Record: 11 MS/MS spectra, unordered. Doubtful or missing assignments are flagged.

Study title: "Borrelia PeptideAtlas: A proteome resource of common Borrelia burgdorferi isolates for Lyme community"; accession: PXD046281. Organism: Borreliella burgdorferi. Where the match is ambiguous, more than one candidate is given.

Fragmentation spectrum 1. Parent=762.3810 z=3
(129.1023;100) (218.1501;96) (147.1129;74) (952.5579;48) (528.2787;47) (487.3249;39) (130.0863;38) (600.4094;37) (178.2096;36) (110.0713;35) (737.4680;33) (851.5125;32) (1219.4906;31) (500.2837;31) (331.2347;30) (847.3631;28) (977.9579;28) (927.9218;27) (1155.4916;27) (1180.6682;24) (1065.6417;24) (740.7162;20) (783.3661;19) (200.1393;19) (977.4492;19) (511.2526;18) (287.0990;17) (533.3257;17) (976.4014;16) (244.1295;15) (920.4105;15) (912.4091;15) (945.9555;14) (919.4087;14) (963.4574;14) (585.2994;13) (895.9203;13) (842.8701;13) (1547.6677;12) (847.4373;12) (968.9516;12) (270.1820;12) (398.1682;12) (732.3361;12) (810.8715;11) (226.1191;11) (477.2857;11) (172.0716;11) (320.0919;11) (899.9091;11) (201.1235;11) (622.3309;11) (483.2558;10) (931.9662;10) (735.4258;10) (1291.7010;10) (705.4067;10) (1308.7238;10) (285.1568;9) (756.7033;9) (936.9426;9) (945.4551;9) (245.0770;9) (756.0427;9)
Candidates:
  KDNGIGM[+15.9949]DEQDLTNHLGVIAK isolated at M+1 - 99%
Backbone bonds with an ion: 17 of 20
Stretches of unproven order: K1-D2, N3-I5
Annotation:
mz,ion
147.1129,y1 +K
218.1501,y2 +A
331.2347,y3 +I
487.3249,y5 +GV
600.4094,y6 +L
737.4680,y7 +H
851.5125,y8 +N
952.5579,y9 +T
1065.6417,y10 +L
533.3257,y10 2+
1180.6682,y11 +D
1308.7238,y12 +Q
244.1295,b2 +KD
528.2787,b5 +NGI
585.2994,b6 +G
732.3361,b7 +M[+15.9949]
847.3631,b8 +D
976.4014,b9 +E
1219.4906,b11 +QD
1547.6677,b14 +LTN
842.8701,b15 2+ +H
927.9218,b17 2+ +LG
977.4492,b18 2+ +V
129.1023,y1-H2O
130.0863,y1-NH3
200.1393,y2-H2O
201.1235,y2-NH3
1291.7010,y12-NH3
226.1191,b2-H2O
398.1682,b4-NH3
511.2526,b5-NH3
783.3661,b8-CH4SO
912.4091,b9-CH4SO
1155.4916,b11-CH4SO
919.4087,b17-NH3 2+
500.2837,a5
740.7162,precursor-CH4SO 3+
756.0427,precursor-H2O 3+
172.0716,NG internal
245.0770,DE internal
270.1820,LGV internal
285.1568,NGI internal
287.0990,DNG internal
320.0919,GM[+15.9949]D internal
110.0713,imm H
977.9579,b18 2+ isotope

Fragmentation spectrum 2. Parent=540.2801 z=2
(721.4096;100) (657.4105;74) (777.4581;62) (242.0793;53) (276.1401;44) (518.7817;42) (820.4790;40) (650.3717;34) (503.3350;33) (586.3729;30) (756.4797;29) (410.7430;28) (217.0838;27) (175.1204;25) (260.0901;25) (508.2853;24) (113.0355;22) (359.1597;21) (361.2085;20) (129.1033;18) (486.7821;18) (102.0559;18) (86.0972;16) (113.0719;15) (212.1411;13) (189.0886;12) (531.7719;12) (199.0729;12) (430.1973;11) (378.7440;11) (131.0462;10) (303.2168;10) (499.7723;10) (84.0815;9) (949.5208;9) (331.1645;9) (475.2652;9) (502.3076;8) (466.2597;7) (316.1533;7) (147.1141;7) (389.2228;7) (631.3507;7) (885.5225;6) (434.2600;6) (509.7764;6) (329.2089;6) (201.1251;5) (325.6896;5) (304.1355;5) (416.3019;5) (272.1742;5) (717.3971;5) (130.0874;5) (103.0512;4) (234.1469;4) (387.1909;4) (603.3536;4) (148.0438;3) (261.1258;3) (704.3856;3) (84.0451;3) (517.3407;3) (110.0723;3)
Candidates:
  [+42.0106]-SEVAM[+15.9949]SIKR isolated at M+1 - 90%
Backbone bonds with an ion: 8 of 8
Stretches of unproven order: none
Annotation:
mz,ion
175.1204,y1 +R
303.2168,y2 +K
416.3019,y3 +I
503.3350,y4 +S
650.3717,y5 +M[+15.9949]
325.6896,y5 2+
721.4096,y6 +A
361.2085,y6 2+
820.4790,y7 +V
410.7430,y7 2+
949.5208,y8 +E
475.2652,y8 2+
586.3729,y5-CH4SO
657.4105,y6-CH4SO
704.3856,y6-NH3
329.2089,y6-CH4SO 2+
756.4797,y7-CH4SO
378.7440,y7-CH4SO 2+
885.5225,y8-CH4SO
466.2597,y8-H2O 2+
102.0559,a1
84.0451,imm E-H2O
84.0815,imm K-NH3
86.0972,imm L/I

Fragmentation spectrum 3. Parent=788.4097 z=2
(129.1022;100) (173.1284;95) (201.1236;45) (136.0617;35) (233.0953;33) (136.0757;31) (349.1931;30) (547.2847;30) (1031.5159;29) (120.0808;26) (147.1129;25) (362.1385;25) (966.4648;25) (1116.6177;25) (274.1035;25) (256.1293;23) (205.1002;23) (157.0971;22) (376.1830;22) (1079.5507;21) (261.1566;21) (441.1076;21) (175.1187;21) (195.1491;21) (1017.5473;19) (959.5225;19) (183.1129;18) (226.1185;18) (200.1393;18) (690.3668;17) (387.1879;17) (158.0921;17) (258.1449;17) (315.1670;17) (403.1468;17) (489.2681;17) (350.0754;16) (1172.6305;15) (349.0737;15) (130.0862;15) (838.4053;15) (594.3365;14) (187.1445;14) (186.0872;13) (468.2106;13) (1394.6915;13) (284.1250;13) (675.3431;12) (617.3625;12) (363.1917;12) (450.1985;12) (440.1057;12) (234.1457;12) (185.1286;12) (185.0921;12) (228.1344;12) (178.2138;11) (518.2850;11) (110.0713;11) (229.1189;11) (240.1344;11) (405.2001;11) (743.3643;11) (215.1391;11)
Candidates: no reliable match

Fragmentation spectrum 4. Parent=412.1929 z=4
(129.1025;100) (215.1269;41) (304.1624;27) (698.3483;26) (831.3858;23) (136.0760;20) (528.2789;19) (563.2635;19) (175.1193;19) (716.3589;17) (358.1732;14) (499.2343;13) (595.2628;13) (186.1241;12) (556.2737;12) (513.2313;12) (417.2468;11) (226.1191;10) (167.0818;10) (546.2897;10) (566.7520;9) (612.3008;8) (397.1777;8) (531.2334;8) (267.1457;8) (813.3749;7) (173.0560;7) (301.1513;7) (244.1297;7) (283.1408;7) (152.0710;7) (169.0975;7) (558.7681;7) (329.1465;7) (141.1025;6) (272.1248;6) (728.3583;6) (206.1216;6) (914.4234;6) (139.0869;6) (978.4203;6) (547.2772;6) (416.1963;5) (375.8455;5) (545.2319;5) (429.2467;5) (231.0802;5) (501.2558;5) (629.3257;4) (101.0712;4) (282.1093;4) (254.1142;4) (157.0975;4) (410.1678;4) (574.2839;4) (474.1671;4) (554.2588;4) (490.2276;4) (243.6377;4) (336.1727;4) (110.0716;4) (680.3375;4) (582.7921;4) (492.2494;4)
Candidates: not identified

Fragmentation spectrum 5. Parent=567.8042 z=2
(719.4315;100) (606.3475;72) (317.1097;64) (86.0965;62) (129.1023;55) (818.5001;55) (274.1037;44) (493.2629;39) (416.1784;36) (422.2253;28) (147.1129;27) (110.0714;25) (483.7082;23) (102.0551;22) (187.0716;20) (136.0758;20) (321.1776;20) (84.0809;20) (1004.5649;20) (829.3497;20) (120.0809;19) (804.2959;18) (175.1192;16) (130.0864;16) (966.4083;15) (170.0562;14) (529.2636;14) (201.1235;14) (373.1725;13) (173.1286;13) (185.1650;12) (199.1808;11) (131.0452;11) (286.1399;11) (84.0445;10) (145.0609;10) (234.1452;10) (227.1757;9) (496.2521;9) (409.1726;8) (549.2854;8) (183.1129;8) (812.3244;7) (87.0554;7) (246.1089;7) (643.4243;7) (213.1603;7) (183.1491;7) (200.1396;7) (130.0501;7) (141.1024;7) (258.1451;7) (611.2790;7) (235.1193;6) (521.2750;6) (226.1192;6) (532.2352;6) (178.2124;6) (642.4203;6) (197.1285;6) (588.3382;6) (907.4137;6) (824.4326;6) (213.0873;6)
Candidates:
  [+42.0106]-SGEVILATSSK isolated at M+1 - 90%
Backbone bonds with an ion: 10 of 10
Stretches of unproven order: none
Annotation:
mz,ion
147.1129,y1 +K
234.1452,y2 +S
321.1776,y3 +S
422.2253,y4 +T
493.2629,y5 +A
606.3475,y6 +L
719.4315,y7 +I
818.5001,y8 +V
1004.5649,y10 +GE
130.0501,b1 +[+42.0106]-S
187.0716,b2 +G
129.1023,y1-H2O
130.0864,y1-NH3
588.3382,y6-H2O
102.0551,a1
185.1650,VI-CO internal
199.1808,IL-CO internal
213.1603,VI internal
227.1757,IL internal
286.1399,GEV internal
84.0445,imm E-H2O
84.0809,imm K-NH3
86.0965,imm L/I

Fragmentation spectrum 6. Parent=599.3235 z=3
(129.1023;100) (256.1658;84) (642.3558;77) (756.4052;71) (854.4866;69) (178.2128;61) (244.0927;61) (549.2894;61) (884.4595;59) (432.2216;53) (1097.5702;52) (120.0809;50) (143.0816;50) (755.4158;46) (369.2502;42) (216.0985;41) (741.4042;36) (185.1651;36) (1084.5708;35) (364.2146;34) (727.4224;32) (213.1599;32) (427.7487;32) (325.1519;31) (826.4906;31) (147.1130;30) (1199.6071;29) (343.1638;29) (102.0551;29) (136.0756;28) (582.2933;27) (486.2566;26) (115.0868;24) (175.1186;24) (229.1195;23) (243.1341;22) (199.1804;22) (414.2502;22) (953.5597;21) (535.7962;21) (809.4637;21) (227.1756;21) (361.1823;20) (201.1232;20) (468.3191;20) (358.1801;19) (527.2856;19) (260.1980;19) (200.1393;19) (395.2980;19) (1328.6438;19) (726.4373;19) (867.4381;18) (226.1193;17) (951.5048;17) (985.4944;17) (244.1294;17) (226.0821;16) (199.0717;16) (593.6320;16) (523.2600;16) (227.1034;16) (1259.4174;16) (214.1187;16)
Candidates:
  [+42.0106]-VIIVEDSIQNPIAGER isolated at M+1 - 90%
Backbone bonds with an ion: 9 of 15
Stretches of unproven order: V1-V4, S7-I8, P11-I12, G14-E15
Annotation:
mz,ion
175.1186,y1 +R
361.1823,y3 +GE
432.2216,y4 +A
642.3558,y6 +PI
756.4052,y7 +N
884.4595,y8 +Q
1084.5708,y10 +SI
1199.6071,y11 +D
1328.6438,y12 +E
867.4381,y8-NH3
227.1756,a2
102.0551,imm E

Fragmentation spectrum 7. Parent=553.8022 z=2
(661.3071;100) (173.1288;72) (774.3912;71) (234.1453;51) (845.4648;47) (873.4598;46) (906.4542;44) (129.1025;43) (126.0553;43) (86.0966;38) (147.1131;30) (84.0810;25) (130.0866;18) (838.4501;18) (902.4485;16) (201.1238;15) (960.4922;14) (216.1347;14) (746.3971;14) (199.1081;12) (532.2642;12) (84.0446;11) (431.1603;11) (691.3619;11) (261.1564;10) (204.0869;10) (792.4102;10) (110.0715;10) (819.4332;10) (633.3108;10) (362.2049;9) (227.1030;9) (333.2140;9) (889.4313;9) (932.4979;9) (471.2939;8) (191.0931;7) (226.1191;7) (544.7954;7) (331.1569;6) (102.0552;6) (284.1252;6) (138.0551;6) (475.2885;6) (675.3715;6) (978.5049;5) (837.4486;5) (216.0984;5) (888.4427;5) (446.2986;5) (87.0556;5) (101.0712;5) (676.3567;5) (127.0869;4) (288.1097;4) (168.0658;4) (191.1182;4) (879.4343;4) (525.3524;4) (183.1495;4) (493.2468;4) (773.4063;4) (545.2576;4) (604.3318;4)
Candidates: unidentified

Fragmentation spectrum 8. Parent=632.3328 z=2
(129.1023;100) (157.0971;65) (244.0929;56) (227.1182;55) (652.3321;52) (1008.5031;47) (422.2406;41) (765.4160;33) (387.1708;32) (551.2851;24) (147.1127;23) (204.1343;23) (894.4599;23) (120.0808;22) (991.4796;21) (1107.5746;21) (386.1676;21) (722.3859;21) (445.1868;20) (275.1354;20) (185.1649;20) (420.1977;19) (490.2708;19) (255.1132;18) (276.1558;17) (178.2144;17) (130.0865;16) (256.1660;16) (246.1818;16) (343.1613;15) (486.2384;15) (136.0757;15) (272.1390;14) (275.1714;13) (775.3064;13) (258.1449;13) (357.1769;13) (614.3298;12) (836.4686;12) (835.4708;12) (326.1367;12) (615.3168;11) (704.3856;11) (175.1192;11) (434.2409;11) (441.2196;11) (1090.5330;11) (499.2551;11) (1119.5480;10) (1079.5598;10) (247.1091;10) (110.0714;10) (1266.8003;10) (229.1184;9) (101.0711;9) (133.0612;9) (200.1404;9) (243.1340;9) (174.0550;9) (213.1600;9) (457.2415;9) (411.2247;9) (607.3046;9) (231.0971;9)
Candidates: unassigned

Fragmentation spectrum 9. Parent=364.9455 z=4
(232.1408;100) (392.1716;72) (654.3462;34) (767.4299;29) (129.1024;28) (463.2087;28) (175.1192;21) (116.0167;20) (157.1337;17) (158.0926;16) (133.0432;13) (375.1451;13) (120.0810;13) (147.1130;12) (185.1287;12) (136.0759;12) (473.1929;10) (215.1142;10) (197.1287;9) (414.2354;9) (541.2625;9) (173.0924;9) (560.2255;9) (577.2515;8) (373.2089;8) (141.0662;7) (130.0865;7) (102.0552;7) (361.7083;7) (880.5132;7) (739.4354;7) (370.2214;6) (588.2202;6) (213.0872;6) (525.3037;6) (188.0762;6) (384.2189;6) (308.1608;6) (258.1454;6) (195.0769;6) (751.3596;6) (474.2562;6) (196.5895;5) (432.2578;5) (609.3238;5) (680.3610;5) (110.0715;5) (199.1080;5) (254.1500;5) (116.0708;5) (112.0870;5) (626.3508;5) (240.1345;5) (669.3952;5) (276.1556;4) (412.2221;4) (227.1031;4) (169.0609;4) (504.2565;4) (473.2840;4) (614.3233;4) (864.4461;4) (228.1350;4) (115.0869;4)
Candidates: no reliable match

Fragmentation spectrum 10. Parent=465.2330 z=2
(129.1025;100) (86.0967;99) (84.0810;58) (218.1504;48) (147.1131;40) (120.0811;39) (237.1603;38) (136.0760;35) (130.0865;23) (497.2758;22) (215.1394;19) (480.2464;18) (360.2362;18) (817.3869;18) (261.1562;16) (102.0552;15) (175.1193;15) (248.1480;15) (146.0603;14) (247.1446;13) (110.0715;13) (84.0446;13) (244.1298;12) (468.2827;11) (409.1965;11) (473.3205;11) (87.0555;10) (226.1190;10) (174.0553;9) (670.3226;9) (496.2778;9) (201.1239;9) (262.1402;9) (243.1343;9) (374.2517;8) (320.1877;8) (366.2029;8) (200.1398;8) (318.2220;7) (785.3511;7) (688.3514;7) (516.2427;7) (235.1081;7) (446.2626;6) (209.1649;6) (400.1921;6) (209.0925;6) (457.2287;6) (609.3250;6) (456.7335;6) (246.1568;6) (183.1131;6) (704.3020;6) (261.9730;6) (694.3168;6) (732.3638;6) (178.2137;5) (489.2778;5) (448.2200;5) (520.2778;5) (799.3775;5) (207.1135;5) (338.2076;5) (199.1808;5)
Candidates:
  KAW[+15.9949]YM[+15.9949]AK - 99%
Backbone bonds with an ion: 3 of 6
Stretches of unproven order: K1-A2, W3-M5
Annotation:
mz,ion
147.1131,y1 +K
218.1504,y2 +A
200.1398,b2 +KA
129.1025,y1-H2O
130.0865,y1-NH3
201.1239,y2-NH3
183.1131,b2-NH3
694.3168,b5-H2O
456.7335,precursor-NH3 2+
84.0810,imm K-NH3
136.0760,imm Y
457.2287,precursor-NH3 2+ isotope

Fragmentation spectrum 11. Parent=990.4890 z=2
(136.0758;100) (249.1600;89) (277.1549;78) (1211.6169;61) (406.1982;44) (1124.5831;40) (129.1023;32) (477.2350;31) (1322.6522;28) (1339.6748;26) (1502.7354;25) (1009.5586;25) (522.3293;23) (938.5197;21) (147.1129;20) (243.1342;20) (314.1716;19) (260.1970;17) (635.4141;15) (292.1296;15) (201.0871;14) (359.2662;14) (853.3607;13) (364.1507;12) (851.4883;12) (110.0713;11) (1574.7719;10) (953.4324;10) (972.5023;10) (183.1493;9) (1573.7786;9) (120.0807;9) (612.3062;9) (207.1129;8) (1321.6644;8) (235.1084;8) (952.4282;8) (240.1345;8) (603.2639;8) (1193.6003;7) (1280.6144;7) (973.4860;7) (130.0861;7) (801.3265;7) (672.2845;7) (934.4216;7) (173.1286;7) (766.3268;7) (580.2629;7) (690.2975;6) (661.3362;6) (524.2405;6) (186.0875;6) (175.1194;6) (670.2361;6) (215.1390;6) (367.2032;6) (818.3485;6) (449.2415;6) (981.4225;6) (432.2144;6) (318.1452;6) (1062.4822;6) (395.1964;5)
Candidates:
  YLEAYQSN[+0.9840]ASSELYVIK isolated at M+1 - 99%
Backbone bonds with an ion: 14 of 16
Stretches of unproven order: Y1-L2, S11-E12
Annotation:
mz,ion
147.1129,y1 +K
260.1970,y2 +I
359.2662,y3 +V
522.3293,y4 +Y
635.4141,y5 +L
851.4883,y7 +SE
938.5197,y8 +S
1009.5586,y9 +A
1124.5831,y10 +N[+0.9840]
1211.6169,y11 +S
1339.6748,y12 +Q
1502.7354,y13 +Y
1573.7786,y14 +A
277.1549,b2 +YL
406.1982,b3 +E
477.2350,b4 +A
129.1023,y1-H2O
130.0861,y1-NH3
1193.6003,y11-H2O
1321.6644,y12-H2O
1322.6522,y12-NH3
661.3362,y12-H2O 2+
249.1600,a2
449.2415,a4
201.0871,EA internal
207.1129,AY-CO internal
215.1390,LE-CO internal
235.1084,AY internal
243.1342,LE internal
292.1296,YQ internal
314.1716,LEA internal
364.1507,EAY internal
136.0758,imm Y
1574.7719,y14 isotope